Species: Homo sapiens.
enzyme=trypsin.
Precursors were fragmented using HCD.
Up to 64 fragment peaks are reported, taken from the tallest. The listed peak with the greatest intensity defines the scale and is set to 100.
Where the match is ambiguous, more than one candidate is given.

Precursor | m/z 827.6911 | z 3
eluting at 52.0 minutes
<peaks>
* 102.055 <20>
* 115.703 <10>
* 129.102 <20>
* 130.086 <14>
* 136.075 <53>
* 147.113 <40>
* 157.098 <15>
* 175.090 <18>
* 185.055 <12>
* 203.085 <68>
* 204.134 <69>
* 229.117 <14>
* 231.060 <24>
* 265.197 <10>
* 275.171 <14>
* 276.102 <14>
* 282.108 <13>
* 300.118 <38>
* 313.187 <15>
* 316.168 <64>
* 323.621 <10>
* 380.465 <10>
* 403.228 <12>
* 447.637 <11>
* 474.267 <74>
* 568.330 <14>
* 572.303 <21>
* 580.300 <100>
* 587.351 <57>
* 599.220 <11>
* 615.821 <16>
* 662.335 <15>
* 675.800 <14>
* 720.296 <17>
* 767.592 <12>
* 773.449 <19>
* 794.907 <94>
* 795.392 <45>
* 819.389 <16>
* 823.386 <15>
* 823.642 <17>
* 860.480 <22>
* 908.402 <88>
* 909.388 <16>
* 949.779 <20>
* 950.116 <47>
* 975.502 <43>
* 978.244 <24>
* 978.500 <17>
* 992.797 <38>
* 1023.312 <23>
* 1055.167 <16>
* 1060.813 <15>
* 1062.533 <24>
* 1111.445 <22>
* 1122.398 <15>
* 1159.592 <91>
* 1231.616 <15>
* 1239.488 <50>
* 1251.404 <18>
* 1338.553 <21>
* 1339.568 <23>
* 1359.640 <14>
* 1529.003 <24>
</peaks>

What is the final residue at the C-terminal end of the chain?
Lysine (K).

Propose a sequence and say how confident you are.
DDGEDSEM(ox)QVEAPSDSSVIAQQK
Estimated probability: 99%

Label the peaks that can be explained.
580.300 y11^2, 1159.592 y11, 474.267 y4, 587.351 y5, 975.502 y9, 147.113 y1, 300.118 internal PSD, 1062.533 y10, 231.060 b2, 1023.312 b9, 860.480 y8, 129.102 y1-H2O, 102.055 imm(E), 773.449 y7, 615.821 y12^2, 1122.398 b10, 313.187 internal IAQ, 275.171 y2, 130.086 y1-NH3, 282.108 internal PSD-H2O, 403.228 y3

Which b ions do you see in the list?
b2, b9 and b10.

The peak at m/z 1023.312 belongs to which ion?
The ion b9 accounts for m/z 1023.312: the first 9 residues (DDGEDSEMQ), charge 1+.

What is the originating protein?
Cleavage and polyadenylation specificity factor subunit 2 (CPSF2, Q9P2I0), residues 655 to 677.

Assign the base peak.
The peak at m/z 580.300 is assigned to y11^2, which represents the last 11 residues (PSDSSVIAQQK), charge 2+.